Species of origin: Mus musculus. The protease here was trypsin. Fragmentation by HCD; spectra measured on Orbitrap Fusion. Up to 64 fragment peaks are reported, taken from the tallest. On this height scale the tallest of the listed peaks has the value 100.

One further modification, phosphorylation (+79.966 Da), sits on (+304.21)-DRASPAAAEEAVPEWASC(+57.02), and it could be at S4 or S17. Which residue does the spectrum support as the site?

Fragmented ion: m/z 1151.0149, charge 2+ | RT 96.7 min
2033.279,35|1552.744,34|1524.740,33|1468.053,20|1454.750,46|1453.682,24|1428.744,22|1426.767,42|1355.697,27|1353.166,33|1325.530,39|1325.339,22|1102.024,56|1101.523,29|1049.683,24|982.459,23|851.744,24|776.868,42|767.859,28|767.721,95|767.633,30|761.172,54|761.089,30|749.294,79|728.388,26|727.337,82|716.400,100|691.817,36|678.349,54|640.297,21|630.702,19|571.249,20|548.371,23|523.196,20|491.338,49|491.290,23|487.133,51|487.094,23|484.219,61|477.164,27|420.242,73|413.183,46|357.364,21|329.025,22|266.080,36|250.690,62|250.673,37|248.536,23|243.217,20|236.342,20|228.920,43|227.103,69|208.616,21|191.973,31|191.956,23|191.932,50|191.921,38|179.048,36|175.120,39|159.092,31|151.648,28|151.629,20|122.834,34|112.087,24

Result: site S4, (+304.21)-DRAS(+79.97)PAAAEEAVPEWASC(+57.02). Fits S4, not S17: b11++ at 727.337, y6+ at 749.294 and b12++ at 776.868.

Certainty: 99%
Assignments: 112.087 is imm R-NH3, 159.092 is imm W, 179.048 is y1+, 266.080 is y2+, 413.183 is PEW internal, 420.242 is b1+, 484.219 is PEWA internal, 523.196 is y4+, 571.249 is PEWAS internal, 678.349 is b11-H3PO4++, 691.817 is b10++, 716.400 is b4-H3PO4+, 727.337 is b11++, 749.294 is y6+, 767.859 is b12-H2O++, 776.868 is b12++, 982.459 is b6+, 1102.024 is parent-H3PO4++, 1355.697 is b11-H3PO4+, 1453.682 is b11+, 1454.750 is b12-H3PO4+, 1524.740 is a12+, 1552.744 is b12+